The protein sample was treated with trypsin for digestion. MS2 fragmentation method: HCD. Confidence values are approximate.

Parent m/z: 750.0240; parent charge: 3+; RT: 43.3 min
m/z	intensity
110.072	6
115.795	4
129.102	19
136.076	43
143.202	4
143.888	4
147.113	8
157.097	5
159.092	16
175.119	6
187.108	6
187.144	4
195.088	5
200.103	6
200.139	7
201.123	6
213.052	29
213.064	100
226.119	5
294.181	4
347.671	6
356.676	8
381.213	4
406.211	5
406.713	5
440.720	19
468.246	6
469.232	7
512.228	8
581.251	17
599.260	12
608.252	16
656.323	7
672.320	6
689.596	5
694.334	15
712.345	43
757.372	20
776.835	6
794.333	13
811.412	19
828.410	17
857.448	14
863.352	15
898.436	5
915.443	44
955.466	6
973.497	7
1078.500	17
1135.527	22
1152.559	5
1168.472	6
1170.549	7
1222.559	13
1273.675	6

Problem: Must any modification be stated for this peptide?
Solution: The answer is no.

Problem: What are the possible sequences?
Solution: HGSMVSLVSGASGYSATSTSSFK
Estimated confidence: 0.99

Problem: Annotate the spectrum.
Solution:
y(1): 147.113
y(2): 294.181
y(3): 381.213
y(4): 468.246
y(6): 656.323
y(7): 757.372
y(8): 828.410
y(9): 915.443
y(10): 1078.500
y(11): 1135.527
y(12): 1222.559
b(2): 195.088
b(5): 512.228
b(6): 599.260
b(7): 712.345
b(7)++: 356.676
b(8): 811.412
b(8)++: 406.211
b(10): 955.466
b(13): 1170.549
y(1)-H2O: 129.102
b(6)-H2O: 581.251
b(7)-H2O: 694.334
b(7)-H2O++: 347.671
b(9)-H2O++: 440.720
b(10)-H2O++: 469.232
VS internal: 187.108
SL internal: 201.123
imm. H: 110.072
imm. Y: 136.076

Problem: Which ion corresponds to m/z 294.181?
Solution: m/z 294.181 is y(2): the last 2 residues (FK), charge 1+.

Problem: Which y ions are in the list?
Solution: y1, y2, y3, y4, y6, y7, y8, y9, y10, y11 and y12.